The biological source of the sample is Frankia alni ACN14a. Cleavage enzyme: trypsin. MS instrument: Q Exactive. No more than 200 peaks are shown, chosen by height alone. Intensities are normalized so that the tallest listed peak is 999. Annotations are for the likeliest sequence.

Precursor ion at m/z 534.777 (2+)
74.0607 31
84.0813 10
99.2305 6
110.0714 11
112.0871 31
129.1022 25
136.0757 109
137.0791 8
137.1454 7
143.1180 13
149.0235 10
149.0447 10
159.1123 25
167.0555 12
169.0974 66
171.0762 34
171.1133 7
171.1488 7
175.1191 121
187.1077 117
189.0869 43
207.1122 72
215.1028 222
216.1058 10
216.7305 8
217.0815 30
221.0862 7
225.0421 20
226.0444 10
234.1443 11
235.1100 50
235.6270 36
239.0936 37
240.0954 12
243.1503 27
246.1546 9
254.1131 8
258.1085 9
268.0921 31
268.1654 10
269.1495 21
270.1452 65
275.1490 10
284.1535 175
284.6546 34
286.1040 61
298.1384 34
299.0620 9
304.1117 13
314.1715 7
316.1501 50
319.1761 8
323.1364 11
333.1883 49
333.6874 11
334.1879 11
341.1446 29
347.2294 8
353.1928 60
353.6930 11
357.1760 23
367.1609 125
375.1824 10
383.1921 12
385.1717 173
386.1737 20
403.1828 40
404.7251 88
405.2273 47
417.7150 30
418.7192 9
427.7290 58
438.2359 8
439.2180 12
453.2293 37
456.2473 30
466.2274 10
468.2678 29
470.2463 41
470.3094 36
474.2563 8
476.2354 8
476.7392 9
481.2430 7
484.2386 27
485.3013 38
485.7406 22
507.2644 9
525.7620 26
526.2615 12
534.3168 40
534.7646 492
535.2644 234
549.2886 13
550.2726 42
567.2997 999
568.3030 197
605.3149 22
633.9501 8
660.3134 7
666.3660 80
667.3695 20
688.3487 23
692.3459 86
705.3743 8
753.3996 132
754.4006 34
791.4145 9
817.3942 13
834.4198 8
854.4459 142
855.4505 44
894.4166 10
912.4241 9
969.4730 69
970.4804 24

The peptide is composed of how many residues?
Length: 10 residues.

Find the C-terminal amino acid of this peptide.
Arginine, symbol R.

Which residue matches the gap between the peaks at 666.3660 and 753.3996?
The gap equals 87.0336 and corresponds to serine (S), which has a residue mass of 87.0320.

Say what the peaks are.
74.06 → imm. T
110.07 → imm. H
112.09 → imm. R-NH3
171.08 → TS-H2O internal
175.12 → y1
187.11 → a2
189.09 → TS internal
215.10 → b2
216.11 → b2+i
217.08 → DT internal
246.15 → y2
275.15 → y5-H2O^2
284.15 → y5^2
284.65 → y5^2+i
286.10 → DTS-H2O internal
298.14 → b3-H2O
304.11 → DTS internal
316.15 → b3
333.19 → y3
334.19 → VPH internal
385.17 → b4-H2O
386.17 → b4-H2O+i
403.18 → b4
427.73 → y8^2
470.25 → y4
476.24 → y9-H2O^2
476.74 → y9-H2O^2+i
484.24 → b5-H2O
549.29 → y5-H2O
550.27 → y5-NH3
567.30 → y5
568.30 → y5+i
666.37 → y6
667.37 → y6+i
753.40 → y7
754.40 → y7+i
854.45 → y8
855.45 → y8+i
969.47 → y9
970.48 → y9+i

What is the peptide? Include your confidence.
1. VDTSVPHSAR (confidence 99%)

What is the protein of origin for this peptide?
S-adenosyl methyltransferase (FRAAL0152, Q0RUB2), residues 24 to 33.

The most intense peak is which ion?
The peak at m/z 567.2997 is y5: the last 5 residues (PHSAR), charge 1+.

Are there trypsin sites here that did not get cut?
Missed cleavages: none.

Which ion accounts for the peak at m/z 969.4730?
Ion: y9. m/z: 969.4730. Corresponds to the last 9 residues (DTSVPHSAR), charge 1+.